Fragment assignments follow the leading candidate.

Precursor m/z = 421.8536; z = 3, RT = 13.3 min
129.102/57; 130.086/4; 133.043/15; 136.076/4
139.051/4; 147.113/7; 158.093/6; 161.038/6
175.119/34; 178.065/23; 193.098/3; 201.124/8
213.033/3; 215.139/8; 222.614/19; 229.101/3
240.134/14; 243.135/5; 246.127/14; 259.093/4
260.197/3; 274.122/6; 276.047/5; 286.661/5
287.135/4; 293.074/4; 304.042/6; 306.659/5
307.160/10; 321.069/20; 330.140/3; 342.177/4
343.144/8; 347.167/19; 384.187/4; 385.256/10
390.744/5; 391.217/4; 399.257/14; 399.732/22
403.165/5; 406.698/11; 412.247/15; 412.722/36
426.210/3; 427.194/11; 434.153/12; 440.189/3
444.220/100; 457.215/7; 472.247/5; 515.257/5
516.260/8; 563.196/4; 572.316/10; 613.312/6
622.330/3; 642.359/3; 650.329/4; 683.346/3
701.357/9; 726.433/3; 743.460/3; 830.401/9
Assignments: y1 +R = 175.119, y3 +GD = 347.167, y4 +P = 444.220, y4(2+) = 222.614, y5 +K = 572.316, y5(2+) = 286.661, y6 +E = 701.357, y7 +E = 830.401, y8(2+) +L = 472.247, b2 +C(+57.02)C(+57.02) = 321.069, b3 +L = 434.153, b4 +E = 563.196, y1-NH3 = 158.093, y3-NH3 = 330.140, y4-H2O = 426.210, y4-NH3 = 427.194, y6-H2O = 683.346, y6-H2O(2+) = 342.177, y7-H2O(2+) = 406.698, a1 = 133.043, a2 = 293.074, int(LE-CO) = 215.139, int(LE) = 243.135, int(C(+57.02)L-CO) = 246.127, int(EE) = 259.093, int(C(+57.02)L) = 274.122, int(C(+57.02)LE) = 403.165
Top hit: C(+57.02)C(+57.02)LEEKPGDR 99%
Chemical formula: C49H82N16O19S2; Calculated mass: 1262.5384 Da; Error: +0.5 ppm; Explained intensity: 51%; Source protein: Large ribosomal subunit protein uL2 (RPL8, P62917); Protein positions: 114-123; Taxon: Homo sapiens; Precursor neutral mass: 1262.539 Da; Order taken from the database: G8-D9

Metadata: Source organism: Homo sapiens. Experimental condition: clinical group: histologically normal; time: adult; material: CD4+ T cells; extract: basic reversed-phase peptide fractionation; method: basic reversed-phase fractionation, LTQ Orbitrap Elite; fraction: 02. Dissociation method: HCD.